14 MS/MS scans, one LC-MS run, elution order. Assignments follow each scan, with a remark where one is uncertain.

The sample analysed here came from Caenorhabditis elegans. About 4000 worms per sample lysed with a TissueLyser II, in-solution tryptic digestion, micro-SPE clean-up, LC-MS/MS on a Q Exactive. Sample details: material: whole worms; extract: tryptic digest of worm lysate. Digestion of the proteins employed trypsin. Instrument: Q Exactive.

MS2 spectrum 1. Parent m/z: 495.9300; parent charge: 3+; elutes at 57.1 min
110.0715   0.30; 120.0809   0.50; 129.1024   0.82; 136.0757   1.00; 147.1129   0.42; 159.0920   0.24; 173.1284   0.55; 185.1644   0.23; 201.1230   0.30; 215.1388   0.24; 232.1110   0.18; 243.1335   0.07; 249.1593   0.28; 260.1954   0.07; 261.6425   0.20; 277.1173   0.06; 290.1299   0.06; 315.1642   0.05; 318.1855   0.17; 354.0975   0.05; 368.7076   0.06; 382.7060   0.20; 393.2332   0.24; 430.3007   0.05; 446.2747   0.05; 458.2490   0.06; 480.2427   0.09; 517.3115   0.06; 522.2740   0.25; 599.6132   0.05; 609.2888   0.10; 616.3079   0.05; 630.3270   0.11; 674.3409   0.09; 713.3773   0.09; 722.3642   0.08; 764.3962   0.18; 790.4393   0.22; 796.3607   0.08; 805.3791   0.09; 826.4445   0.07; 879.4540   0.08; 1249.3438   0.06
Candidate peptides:
* RVHELEIEFEGK [99%]
Share of listed intensity explained: 46% | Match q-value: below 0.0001 | Order not shown by the fragments: R1-H3, F9-G11
Labelled peaks: y1 = 147.1129 | y4 = 480.2427 | y5 = 609.2888 | y6 = 722.3642 | b3 = 393.2332 | b4 = 522.2740 | b4(2+) = 261.6425 | b5(2+) = 318.1855 | b6 = 764.3962 | b6(2+) = 382.7060 | y1-18 = 129.1024 | y3-18 = 315.1642 | y4-17(2+) = 232.1110 | b2-17(2+) = 120.0809 | H immonium = 110.0715

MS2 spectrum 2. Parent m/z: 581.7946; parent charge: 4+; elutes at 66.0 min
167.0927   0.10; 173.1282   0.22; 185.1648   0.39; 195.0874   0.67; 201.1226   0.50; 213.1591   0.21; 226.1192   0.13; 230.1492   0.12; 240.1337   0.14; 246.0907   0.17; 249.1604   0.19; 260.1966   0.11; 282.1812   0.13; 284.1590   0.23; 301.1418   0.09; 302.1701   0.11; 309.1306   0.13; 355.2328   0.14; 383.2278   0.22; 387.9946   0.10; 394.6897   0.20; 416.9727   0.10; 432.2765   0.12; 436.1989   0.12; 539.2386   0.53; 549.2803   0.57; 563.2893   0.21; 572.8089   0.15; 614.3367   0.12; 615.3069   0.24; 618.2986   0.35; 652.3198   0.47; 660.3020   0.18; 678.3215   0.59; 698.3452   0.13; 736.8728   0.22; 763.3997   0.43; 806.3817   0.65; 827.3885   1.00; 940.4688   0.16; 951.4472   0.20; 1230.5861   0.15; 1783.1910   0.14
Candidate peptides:
* GHNMVLVTKDPTMHAEMTAIK [90%]
Share of listed intensity explained: 27% | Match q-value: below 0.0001 | Order not shown by the fragments: G1-H2, M4-V5, V7-T8, K9-D10, P11-H14, A15-M17, T18-A19, I20-K21
Labelled peaks: y2 = 260.1966 | y4 = 432.2765 | y7 = 763.3997 | y11(2+) = 615.3069 | y13(2+) = 736.8728 | b2 = 195.0874 | b3 = 309.1306 | b5 = 539.2386 | b6 = 652.3198 | a2 = 167.0927
Probable second peptide in the scan: SERVPEEIQEIC[+57.0215]TR (3+), giving y3 = 436.1989 | y4 = 549.2803 | y5 = 678.3215 | b6 = 698.3452 | y6 = 806.3817 | b7 = 827.3885 | b8 = 940.4688

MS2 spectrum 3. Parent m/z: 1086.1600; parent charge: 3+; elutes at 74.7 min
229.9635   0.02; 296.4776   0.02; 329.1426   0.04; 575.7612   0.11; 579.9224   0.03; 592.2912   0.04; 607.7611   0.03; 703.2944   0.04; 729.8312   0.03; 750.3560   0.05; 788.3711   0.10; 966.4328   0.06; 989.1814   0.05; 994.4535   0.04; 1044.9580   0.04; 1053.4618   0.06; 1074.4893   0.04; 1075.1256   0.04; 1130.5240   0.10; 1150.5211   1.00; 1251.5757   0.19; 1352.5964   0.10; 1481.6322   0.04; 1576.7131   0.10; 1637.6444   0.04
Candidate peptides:
* NVDSTGEEKVAMTNVAEETTPSTDSATTNEK [90%]
Share of listed intensity explained: 85% | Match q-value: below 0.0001 | Order not shown by the fragments: N1-D3, S4-E7, E8-A11, M12-V15, A16-E17, T23-D24, S25-A26, T27-K31
Labelled peaks: y5 = 592.2912 | y7 = 750.3560 | y9 = 966.4328 | y10 = 1053.4618 | y11 = 1150.5211 | y11(2+) = 575.7612 | y12 = 1251.5757 | y13 = 1352.5964 | y14 = 1481.6322 | b3 = 329.1426 | b7 = 703.2944 | b11 = 1130.5240 | b15(2+) = 788.3711 | b14-18(2+) = 729.8312 | b19-18(2+) = 994.4535 | b20-18(2+) = 1044.9580

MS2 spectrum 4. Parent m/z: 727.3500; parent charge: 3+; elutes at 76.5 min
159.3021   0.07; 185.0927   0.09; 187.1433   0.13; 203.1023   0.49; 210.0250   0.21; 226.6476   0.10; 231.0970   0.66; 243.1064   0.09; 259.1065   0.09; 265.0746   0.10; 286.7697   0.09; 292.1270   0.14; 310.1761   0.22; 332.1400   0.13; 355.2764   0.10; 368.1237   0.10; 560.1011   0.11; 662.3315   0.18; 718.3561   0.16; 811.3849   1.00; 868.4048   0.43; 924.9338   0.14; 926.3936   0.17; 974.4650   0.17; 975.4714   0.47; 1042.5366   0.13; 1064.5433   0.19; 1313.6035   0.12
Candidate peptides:
* TETLNPDDQEKWHYLYK [90%]
Share of listed intensity explained: 54% | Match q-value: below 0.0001 | Order not shown by the fragments: T1-E2, T3-L4, P6-L15, Y16-K17
Labelled peaks: y2 = 310.1761 | y12(2+) = 811.3849 | y13(2+) = 868.4048 | y15(2+) = 975.4714 | b2 = 231.0970 | a2 = 203.1023

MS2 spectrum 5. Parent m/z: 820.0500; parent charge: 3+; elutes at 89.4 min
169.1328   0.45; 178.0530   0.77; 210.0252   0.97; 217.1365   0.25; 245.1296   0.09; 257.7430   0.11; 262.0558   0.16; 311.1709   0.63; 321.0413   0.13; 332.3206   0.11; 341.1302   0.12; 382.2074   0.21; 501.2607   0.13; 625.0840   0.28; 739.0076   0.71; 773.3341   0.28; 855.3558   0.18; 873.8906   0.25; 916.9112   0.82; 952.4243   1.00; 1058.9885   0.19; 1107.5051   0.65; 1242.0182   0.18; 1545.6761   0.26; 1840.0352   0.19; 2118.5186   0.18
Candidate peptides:
* LMPNVASSIGAGASTMC[+57.0215]YEKNEK [60%]
* anything else [40%]
Labelled peaks: y14 = 1545.6761 | y14(2+) = 773.3341 | y17(2+) = 916.9112 | y18(2+) = 952.4243 | y20(2+) = 1058.9885 | y21(2+) = 1107.5051 | b2 = 245.1296 | y4-17 = 501.2607 | a2 = 217.1365 | int. PNV = 311.1709 | int. PNVA = 382.2074

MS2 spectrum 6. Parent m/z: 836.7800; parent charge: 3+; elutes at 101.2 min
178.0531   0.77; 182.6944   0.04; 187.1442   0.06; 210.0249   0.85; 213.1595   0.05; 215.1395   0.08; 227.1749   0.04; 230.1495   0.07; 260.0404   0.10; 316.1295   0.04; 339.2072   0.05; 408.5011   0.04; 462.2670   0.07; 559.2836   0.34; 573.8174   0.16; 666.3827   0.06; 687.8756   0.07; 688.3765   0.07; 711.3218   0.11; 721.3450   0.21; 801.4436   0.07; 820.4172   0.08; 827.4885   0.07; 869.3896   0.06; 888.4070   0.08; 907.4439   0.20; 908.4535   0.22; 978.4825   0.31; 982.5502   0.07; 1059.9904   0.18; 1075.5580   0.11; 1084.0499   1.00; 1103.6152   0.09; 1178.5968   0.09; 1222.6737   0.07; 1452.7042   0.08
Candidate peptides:
* LTKPPVNVHALC[+57.0215]SLASVSGDSLSR [90%]
Share of listed intensity explained: 28% | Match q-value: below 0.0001 | Order not shown by the fragments: L1-T2, K3-C12, S13-L14, S18-D20, S21-R24
Labelled peaks: y4 = 462.2670 | y7 = 721.3450 | y8 = 820.4172 | y9 = 907.4439 | y10 = 978.4825 | y12 = 1178.5968 | b2 = 215.1395 | b15(2+) = 801.4436 | y5-18 = 559.2836 | a2 = 187.1442 | y9 M+1 = 908.4535

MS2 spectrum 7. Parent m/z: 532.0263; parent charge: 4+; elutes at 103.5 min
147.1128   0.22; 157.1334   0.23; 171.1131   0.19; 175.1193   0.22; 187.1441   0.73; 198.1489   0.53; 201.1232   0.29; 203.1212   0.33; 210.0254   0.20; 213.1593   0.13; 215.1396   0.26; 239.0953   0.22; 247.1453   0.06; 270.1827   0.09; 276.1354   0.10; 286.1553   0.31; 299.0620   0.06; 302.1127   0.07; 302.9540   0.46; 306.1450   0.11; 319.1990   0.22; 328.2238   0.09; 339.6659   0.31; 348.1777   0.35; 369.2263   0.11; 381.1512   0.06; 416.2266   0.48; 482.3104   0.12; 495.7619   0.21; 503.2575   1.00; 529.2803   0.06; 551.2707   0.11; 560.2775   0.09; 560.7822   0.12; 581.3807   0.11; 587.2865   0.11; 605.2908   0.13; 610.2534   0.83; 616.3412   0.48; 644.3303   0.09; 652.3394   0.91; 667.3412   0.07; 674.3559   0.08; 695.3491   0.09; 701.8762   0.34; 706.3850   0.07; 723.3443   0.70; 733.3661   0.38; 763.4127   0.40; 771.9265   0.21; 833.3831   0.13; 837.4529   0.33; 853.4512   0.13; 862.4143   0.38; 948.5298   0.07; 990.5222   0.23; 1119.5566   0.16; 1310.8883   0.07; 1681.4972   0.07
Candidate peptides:
* SAAHDQIVALEKEAEDVTAK [90%]
Share of listed intensity explained: 37% | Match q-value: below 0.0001 | Order not shown by the fragments: S1-Q6, A9-L10, A14-V17, T18-A19
Labelled peaks: y1 = 147.1128 | y3 = 319.1990 | y7 = 733.3661 | y8 = 862.4143 | y9 = 990.5222 | y9(2+) = 495.7619 | y10 = 1119.5566 | y10(2+) = 560.2775 | y12(2+) = 652.3394 | y13(2+) = 701.8762 | b6 = 610.2534 | b7 = 723.3443 | y2-17 = 201.1232 | y6-18 = 644.3303 | y10-18(2+) = 551.2707 | a7 = 695.3491 | int. HDQ = 381.1512 | y10(2+) M+1 = 560.7822

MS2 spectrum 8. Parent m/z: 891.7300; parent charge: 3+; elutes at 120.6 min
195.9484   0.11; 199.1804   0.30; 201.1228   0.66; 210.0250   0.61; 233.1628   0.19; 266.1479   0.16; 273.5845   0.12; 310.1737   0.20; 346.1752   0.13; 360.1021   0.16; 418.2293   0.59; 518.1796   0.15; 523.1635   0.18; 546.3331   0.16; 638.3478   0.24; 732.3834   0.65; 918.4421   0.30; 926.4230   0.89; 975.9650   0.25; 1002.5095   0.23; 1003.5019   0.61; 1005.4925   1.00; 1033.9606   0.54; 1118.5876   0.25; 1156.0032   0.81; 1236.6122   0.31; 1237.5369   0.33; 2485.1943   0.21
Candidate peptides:
* SLYDEDVC[+57.0215]EEDSLISWGEKPSSK [90%]
Share of listed intensity explained: 48% | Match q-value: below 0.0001 | Order not shown by the fragments: S1-L2, Y3-D6, C8-L13, S15-W16, G17-E18, P20-K23
Labelled peaks: y4 = 418.2293 | y5 = 546.3331 | y7 = 732.3834 | y9 = 1005.4925 | y10 = 1118.5876 | y16(2+) = 926.4230 | y17(2+) = 975.9650 | b2 = 201.1228 | b3-18 = 346.1752 | int. DED = 360.1021 | int. YDED = 523.1635

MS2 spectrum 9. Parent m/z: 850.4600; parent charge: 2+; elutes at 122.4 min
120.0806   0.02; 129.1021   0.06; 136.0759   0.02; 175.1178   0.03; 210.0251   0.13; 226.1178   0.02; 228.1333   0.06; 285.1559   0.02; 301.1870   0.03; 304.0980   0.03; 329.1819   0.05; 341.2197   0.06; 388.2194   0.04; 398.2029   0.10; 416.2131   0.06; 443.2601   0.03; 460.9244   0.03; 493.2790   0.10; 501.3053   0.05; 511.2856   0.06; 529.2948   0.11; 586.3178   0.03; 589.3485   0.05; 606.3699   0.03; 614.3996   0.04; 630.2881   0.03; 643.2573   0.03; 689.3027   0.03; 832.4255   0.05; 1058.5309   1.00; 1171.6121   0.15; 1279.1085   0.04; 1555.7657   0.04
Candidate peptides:
* ISTGGIIPEGADAVIMR [90%]
Share of listed intensity explained: 72% | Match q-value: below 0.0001 | Order not shown by the fragments: I1-G5, P8-E9, G10-D12, A13-M16
Labelled peaks: y1 = 175.1178 | y5 = 589.3485 | y8 = 832.4255 | y10 = 1058.5309 | y11 = 1171.6121 | y11(2+) = 586.3178 | b5 = 416.2131 | b6 = 529.2948 | b5-18 = 398.2029 | b6-18 = 511.2856 | a5 = 388.2194 | a6 = 501.3053 | int. GGI = 228.1333 | int. TGGI = 329.1819 | int. GGII = 341.2197

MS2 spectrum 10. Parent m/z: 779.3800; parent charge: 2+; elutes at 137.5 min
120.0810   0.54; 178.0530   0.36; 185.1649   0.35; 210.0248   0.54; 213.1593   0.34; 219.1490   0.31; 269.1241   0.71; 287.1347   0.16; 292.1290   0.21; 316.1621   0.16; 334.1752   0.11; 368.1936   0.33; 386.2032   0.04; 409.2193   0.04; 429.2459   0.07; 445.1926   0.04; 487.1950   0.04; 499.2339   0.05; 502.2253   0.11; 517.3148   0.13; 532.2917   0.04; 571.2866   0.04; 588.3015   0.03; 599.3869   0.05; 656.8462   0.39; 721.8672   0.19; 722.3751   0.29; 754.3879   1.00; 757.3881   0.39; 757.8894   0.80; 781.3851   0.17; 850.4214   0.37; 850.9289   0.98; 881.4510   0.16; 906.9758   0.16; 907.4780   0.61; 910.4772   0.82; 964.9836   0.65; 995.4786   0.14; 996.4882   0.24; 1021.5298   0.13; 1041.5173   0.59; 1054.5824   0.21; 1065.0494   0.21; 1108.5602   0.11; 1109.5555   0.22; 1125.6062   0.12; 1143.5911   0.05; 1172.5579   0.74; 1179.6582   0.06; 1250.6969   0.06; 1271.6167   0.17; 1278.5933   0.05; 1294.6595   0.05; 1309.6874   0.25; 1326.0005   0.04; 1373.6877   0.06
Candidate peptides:
* NATVMMGVPTFFSR [90%]
Share of listed intensity explained: 34% | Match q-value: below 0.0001 | Order not shown by the fragments: N1-T3, G7-V8, P9-F11, F12-R14
Labelled peaks: y3 = 409.2193 | y6 = 754.3879 | y8 = 910.4772 | y9 = 1041.5173 | y10 = 1172.5579 | y11 = 1271.6167 | b3 = 287.1347 | b4 = 386.2032 | b3-18 = 269.1241 | b4-18 = 368.1936 | b5-18 = 499.2339 | b12-18 = 1278.5933 | F immonium = 120.0810

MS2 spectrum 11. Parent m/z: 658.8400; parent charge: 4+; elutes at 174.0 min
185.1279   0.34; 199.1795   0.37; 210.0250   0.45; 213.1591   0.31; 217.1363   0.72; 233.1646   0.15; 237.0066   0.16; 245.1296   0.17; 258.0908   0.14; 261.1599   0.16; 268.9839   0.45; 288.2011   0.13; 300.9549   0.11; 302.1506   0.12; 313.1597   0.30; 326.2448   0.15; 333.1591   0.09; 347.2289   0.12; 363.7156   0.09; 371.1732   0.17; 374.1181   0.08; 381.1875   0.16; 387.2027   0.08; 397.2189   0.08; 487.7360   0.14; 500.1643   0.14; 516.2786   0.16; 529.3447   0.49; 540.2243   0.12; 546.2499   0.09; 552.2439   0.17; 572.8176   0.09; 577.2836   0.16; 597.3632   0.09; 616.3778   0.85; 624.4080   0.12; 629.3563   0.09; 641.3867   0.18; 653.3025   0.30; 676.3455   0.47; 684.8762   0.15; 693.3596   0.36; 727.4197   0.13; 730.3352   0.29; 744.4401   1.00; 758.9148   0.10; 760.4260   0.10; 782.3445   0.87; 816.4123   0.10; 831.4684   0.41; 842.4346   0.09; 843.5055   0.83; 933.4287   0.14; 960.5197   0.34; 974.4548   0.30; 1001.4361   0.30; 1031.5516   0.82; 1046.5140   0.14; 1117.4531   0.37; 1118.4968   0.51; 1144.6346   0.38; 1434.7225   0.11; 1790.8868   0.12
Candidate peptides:
* MIFGQVPC[+57.0215]LLSGDEEIVQSGAIIR [90%]
Share of listed intensity explained: 34% | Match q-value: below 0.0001 | Order not shown by the fragments: M1-I2, F3-Q5, P7-C8, L10-I16, G20-I22, I23-R24
Labelled peaks: y2 = 288.2011 | y5 = 529.3447 | y6 = 616.3778 | y7 = 744.4401 | y8 = 843.5055 | b2 = 245.1296 | b5 = 577.2836 | b6 = 676.3455 | b8 = 933.4287 | b9 = 1046.5140 | y7-17 = 727.4197 | y7-18(2+) = 363.7156 | a2 = 217.1363 | int. PC[+57.0215]L = 371.1732 | int. DEE = 374.1181 | int. C[+57.0215]LL = 387.2027

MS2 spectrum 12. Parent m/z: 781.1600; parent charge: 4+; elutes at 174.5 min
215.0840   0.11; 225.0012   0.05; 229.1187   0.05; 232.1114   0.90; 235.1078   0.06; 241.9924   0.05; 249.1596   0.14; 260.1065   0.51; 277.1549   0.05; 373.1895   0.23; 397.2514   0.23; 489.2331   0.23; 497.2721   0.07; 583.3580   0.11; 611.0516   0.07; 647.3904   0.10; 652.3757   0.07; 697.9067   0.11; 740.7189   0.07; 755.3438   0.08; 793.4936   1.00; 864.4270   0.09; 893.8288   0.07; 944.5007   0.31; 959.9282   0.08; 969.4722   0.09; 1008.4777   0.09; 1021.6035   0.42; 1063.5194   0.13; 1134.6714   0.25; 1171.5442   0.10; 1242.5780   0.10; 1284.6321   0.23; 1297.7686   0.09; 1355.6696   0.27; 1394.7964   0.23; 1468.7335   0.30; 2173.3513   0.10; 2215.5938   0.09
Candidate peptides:
* C[+57.0215]VLAYFYDRPLSELPYIDIPLHSLVK [90%]
Share of listed intensity explained: 66% | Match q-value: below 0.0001 | Order not shown by the fragments: C1-V2, A4-L14, D18-I19, P20-L21, H22-K26
Labelled peaks: y5 = 583.3580 | y7 = 793.4936 | y7(2+) = 397.2514 | y9 = 1021.6035 | y10 = 1134.6714 | y11 = 1297.7686 | y12 = 1394.7964 | y12(2+) = 697.9067 | b2 = 260.1065 | b3 = 373.1895 | b14(2+) = 864.4270 | a2 = 232.1114 | int. ID = 229.1187 | int. AY = 235.1078 | int. YI-28 = 249.1596 | int. YI = 277.1549 | int. PYID = 489.2331 | int. PLHSLV = 647.3904

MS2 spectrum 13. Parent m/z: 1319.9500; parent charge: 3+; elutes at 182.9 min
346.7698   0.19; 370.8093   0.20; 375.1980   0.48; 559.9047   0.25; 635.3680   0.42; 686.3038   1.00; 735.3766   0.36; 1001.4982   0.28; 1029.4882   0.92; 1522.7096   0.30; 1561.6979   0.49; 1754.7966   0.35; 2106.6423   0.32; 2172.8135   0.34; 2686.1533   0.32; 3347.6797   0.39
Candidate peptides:
* DRNWNPFVFDNGVTLGQGWSNFDNQNSLNFVAER [60%]
* anything else [40%]
Labelled peaks: y3 = 375.1980 | y6 = 735.3766 | y15 = 1754.7966 | b5 = 686.3038 | b8 = 1029.4882 | b13 = 1561.6979 | a8 = 1001.4982

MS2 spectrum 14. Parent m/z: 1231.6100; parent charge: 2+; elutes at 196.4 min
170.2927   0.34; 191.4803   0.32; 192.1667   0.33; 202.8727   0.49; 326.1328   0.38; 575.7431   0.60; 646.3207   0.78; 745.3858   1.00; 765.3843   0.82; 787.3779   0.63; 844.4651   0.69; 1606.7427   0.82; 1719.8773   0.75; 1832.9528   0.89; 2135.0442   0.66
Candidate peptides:
* QAADMILLDDNFASIVVGVEEGR [90%]
Share of listed intensity explained: 52% | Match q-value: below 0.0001 | Order not shown by the fragments: Q1-I6, D9-I15, G18-R23
Labelled peaks: y6 = 646.3207 | y7 = 745.3858 | y8 = 844.4651 | y15 = 1606.7427 | y16 = 1719.8773 | y17 = 1832.9528